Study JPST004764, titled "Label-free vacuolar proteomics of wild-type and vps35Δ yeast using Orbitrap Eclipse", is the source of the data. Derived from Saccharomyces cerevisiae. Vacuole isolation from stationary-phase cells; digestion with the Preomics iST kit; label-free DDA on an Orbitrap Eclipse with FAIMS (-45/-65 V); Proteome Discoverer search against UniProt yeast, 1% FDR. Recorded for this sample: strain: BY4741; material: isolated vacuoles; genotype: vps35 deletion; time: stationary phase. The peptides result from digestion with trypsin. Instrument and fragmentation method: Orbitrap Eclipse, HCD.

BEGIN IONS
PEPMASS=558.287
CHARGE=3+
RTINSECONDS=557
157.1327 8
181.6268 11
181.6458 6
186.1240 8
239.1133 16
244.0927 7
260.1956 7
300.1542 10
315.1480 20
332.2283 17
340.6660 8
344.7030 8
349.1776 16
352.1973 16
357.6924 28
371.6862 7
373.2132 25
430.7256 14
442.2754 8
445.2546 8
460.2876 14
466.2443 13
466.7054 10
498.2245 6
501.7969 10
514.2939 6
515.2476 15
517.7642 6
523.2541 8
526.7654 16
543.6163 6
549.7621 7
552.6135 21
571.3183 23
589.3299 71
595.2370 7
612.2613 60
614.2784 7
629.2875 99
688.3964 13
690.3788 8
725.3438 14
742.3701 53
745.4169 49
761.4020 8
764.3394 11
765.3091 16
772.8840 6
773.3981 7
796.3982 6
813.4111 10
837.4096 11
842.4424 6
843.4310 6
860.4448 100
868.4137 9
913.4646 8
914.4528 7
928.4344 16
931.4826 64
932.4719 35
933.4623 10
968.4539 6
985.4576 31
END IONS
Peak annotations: 332.2283 = y2; 460.2876 = y3; 589.3299 = y4; 688.3964 = y5; 344.7030 = y5 2+; 745.4169 = y6; 373.2132 = y6 2+; 860.4448 = y7; 430.7256 = y7 2+; 931.4826 = y8; 466.2443 = y8 2+; 772.8840 = y13 2+; 515.2476 = b4; 629.2875 = b5; 315.1480 = b5 2+; 742.3701 = b6; 371.6862 = b6 2+; 813.4111 = b7; 928.4344 = b8; 985.4576 = b9; 442.2754 = y3-H2O; 571.3183 = y4-H2O; 842.4424 = y7-H2O; 913.4646 = y8-H2O; 914.4528 = y8-NH3; 498.2245 = b4-NH3; 612.2613 = b5-NH3; 725.3438 = b6-NH3; 552.6135 = p-NH3 3+; 244.0927 = ADG internal; 300.1542 = IAD internal
Hits:
1) KEEQNIADGVEQK(cam)K (moderate)
2) KEEQNIADGVEQKK(cam) (very low)
The doubt is over which residue is modified.
Neutral mass: 1671.839 Da